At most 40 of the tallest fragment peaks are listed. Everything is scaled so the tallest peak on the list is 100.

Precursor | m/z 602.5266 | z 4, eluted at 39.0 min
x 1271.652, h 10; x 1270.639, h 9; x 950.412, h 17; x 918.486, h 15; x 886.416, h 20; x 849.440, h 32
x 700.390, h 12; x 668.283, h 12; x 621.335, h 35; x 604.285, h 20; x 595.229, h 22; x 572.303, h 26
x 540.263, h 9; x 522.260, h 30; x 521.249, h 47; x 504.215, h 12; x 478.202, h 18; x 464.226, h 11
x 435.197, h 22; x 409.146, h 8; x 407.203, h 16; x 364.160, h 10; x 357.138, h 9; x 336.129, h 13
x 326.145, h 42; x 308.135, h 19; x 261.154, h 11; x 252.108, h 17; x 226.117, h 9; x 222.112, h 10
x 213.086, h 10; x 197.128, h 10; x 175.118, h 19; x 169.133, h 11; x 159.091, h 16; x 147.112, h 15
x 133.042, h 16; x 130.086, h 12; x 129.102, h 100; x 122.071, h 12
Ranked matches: {"TSHPVVIDMPEHNPGQM[Oxidation]GGTMR": 0.90}
PTMs: oxidation on M17; Molecular formula: C99H159N31O33S3; Calculated monoisotopic mass: 2406.0879 Da; Precursor mass error: -4.4 ppm; Intensity explained: 47%; Cleavages seen: 10 of 21; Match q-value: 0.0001; Source protein: CTP synthase 1 (Ctps1, P70698); Species: Mus musculus; Precursor neutral mass: 2406.077 Da; Residues the ladder does not order: T1-H3, P4-V5, I7-D8, M9-N13, P14-Q16, T20-M21
Matched peaks:
* 175.118 = y1
* 308.135 = b3-18
* 326.145 = b3
* 364.160 = internal PEH
* 407.203 = y3
* 464.226 = y4
* 478.202 = internal PEHN
* 504.215 = y5-17
* 521.249 = y5
* 522.260 = b5
* 604.285 = y6-64
* 621.335 = b6
* 668.283 = y6
* 849.440 = b8
* 886.416 = y9-64
* 950.412 = y9

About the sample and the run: Species: Mus musculus. Recorded for this sample: material: male germ cells; fraction: fraction 2. The enzyme used for digestion was trypsin. Instrument: Q Exactive HF (fragmentation by HCD).